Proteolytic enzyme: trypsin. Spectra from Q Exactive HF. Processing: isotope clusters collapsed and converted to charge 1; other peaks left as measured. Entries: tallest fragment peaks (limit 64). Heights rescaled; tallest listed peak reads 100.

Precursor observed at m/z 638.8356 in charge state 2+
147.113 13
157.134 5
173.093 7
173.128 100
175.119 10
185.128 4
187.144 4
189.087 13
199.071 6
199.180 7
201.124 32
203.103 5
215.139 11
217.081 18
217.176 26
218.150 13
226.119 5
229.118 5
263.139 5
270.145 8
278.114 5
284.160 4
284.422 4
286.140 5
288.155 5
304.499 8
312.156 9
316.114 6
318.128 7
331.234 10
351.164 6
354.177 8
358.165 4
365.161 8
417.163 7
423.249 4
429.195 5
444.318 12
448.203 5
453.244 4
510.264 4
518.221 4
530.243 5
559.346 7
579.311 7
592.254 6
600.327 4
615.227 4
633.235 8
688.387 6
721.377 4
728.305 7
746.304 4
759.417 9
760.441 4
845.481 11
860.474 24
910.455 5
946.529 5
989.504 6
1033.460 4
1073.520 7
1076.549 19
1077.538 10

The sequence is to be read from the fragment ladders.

At charge 2+, a precursor m/z of 638.8356 gives a neutral mass of 1275.657 Da.

y series, reading in from the C-terminus, initial value water plus a proton (19.018):
y1 147.113: +128.095 = K
y2 218.150: +71.037 = A
y3 331.234: +113.084 = L/I
y4 444.318: +113.084 = L/I
y5 559.346: +115.028 = D
y6 688.387: +129.041 = E
y7 759.417: +71.030 = A
y8 860.474: +101.057 = T
y9 989.504: +129.030 = E
y10 1076.549: +87.045 = S
End of the y ladder to MH+: 200.11 = possibly L/I + S, or T + V (order not shown)

b series, N-terminal residue first, counted from a proton (1.007):
b2 201.124: +200.117 = possibly L/I + S, or T + V (order not shown)
b3 288.155: +87.031 = S

Partial sequence: [200.117 Da]SETAEDLLAK. L = Leu or Ile.

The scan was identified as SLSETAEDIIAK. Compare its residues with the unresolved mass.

The gap of 200.117 is SL, calculated 200.116.
The peptide's calculated mass is 1275.656 Da.

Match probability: 0.99
Labelled peaks: 147.113 is y1; 157.134 is IA-CO internal; 173.093 is TA internal; 173.128 is a2; 185.128 is IA internal; 189.087 is SE-CO internal; 199.071 is SE-H2O internal; 201.124 is b2; 217.081 is SE internal; 218.150 is y2; 229.118 is DI internal; 270.145 is b3-H2O; 288.155 is b3; 316.114 is AED internal; 318.128 is SET internal; 331.234 is y3; 417.163 is TAED internal; 429.195 is AEDI internal; 444.318 is y4; 559.346 is y5; 688.387 is y6; 759.417 is y7; 860.474 is y8; 989.504 is y9; 1076.549 is y10